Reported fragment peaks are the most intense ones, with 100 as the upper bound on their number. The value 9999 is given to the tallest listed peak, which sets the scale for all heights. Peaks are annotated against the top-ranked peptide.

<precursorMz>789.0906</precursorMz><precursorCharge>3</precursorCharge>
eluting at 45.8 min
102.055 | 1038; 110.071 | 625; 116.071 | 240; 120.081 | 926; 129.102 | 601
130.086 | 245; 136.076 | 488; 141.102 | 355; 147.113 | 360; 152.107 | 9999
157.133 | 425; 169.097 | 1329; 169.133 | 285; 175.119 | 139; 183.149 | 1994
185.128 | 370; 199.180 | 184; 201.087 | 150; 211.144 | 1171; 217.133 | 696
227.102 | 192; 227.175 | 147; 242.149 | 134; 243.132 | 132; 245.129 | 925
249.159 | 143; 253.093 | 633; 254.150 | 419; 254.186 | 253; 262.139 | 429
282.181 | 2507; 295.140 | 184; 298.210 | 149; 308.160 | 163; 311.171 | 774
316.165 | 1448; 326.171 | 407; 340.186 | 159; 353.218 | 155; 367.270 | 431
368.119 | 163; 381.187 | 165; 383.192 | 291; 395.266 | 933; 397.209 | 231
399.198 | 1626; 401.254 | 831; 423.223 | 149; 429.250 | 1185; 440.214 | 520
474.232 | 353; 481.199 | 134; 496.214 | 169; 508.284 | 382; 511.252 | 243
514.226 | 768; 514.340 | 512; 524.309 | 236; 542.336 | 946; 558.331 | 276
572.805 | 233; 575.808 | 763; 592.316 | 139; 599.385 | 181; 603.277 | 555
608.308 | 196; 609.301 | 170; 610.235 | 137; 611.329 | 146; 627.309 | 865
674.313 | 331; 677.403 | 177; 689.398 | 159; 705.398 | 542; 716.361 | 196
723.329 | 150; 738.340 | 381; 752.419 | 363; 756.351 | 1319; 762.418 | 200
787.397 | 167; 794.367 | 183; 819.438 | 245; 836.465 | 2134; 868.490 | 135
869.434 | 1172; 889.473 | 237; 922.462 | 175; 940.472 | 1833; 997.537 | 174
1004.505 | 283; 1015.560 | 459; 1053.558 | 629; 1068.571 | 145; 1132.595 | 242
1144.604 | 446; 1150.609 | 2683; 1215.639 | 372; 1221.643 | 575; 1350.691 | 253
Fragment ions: 147.113 = y1 +K; 262.139 = y2 +D; 399.198 = y3 +H; 514.226 = y4 +D; 627.309 = y5 +L; 756.351 = y6 +E; 869.434 = y7 +I; 940.472 = y8 +A; 1053.558 = y9 +L; 1150.609 = y10 +P; 575.808 = y10++; 1221.643 = y11 +A; 611.329 = y11++; 1350.691 = y12 +E; 245.129 = b2 +FP; 316.165 = b3 +A; 429.250 = b4 +I; 542.336 = b5 +I; 705.398 = b6 +Y; 762.418 = b7 +G; 819.438 = b8 +G; 1015.560 = b9 +K(cr); 508.284 = b9++; 1144.604 = b10 +E; 572.805 = b10++; 1215.639 = b11 +A; 129.102 = y1-H2O; 130.086 = y1-NH3; 381.187 = y3-H2O; 496.214 = y4-H2O; 609.301 = y5-H2O; 738.340 = y6-H2O; 922.462 = y8-H2O; 1132.595 = y10-H2O; 217.133 = a2; 401.254 = a4; 514.340 = a5; 677.403 = a6; 141.102 = int(PA-CO); 157.133 = int(AI-CO); 169.097 = int(PA); 183.149 = int(PL-CO); 185.128 = int(AI); 199.180 = int(II-CO); 201.087 = int(EA); 211.144 = int(PL); 227.175 = int(II); 243.132 = int(IE); 253.093 = int(DH); 254.150 = int(GK(cr)); 282.181 = int(PAI); 298.210 = int(AII); 308.160 = int(K(cr)E-H2O); 311.171 = int(GGK(cr)); 326.171 = int(K(cr)E); 353.218 = int(APLA); 368.119 = int(DHD); 383.192 = int(GK(cr)E); 395.266 = int(PAII); 397.209 = int(K(cr)EA); 440.214 = int(GGK(cr)E); 474.232 = int(YGGK(cr)); 524.309 = int(PLAIE); 558.331 = int(PAIIY); 102.055 = Imm-E; 110.071 = Imm-H; 120.081 = Imm-F; 136.076 = Imm-Y
Ranking:
1) FPAIIYGGK(cr)EAPLAIELDHDK (90%)
Calculated monoisotopic mass: 2364.2365 Da; Mass error: +5.7 ppm; Explained intensity: 70%; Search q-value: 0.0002; Observed mass: 2364.250 Da; Stretches of unproven order: F1-P2

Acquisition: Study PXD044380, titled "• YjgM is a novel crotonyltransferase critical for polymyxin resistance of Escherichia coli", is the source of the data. The analysed material came from Escherichia coli. Sample conditions: material: whole-cell protein; genotype: wild type; extract: crotonyl-lysine peptide enrichment. Protein digestion was performed with trypsin. Which instrument and fragmentation? Q Exactive and HCD.